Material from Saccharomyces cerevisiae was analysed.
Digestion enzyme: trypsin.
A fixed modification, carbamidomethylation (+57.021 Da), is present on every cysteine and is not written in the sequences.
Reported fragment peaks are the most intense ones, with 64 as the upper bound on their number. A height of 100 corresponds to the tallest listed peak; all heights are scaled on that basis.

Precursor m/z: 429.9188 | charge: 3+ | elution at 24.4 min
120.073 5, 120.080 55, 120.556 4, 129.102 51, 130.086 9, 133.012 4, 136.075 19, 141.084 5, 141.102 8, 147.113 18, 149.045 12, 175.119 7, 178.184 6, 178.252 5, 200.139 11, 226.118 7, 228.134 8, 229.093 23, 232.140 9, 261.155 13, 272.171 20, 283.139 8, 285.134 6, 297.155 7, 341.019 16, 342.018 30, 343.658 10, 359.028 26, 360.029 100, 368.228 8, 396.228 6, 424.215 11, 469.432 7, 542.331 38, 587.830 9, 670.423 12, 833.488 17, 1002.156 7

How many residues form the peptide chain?
It has 11 residues.

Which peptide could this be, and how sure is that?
{"INNLYKPANLK": "99%"}

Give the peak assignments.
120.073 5 unknown, 120.080 55 unknown, 120.556 4 unknown, 129.102 51 y1-H2O, 130.086 9 y1-NH3, 133.012 4 unknown, 136.075 19 immonium Y, 141.084 5 unknown, 141.102 8 unknown, 147.113 18 y1, 149.045 12 unknown, 175.119 7 unknown, 178.184 6 unknown, 178.252 5 unknown, 200.139 11 a2, 226.118 7 unknown, 228.134 8 b2, 229.093 23 unknown, 232.140 9 unknown, 261.155 13 unknown, 272.171 20 unknown, 283.139 8 PAN internal, 285.134 6 unknown, 297.155 7 unknown, 341.019 16 unknown, 342.018 30 unknown, 343.658 10 unknown, 359.028 26 unknown, 360.029 100 unknown, 368.228 8 unknown, 396.228 6 unknown, 424.215 11 unknown, 469.432 7 unknown, 542.331 38 y5, 587.830 9 y10²⁺, 670.423 12 y6, 833.488 17 y7, 1002.156 7 unknown

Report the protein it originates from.
Midasin (MDN1, Q12019), residues 2411 to 2421.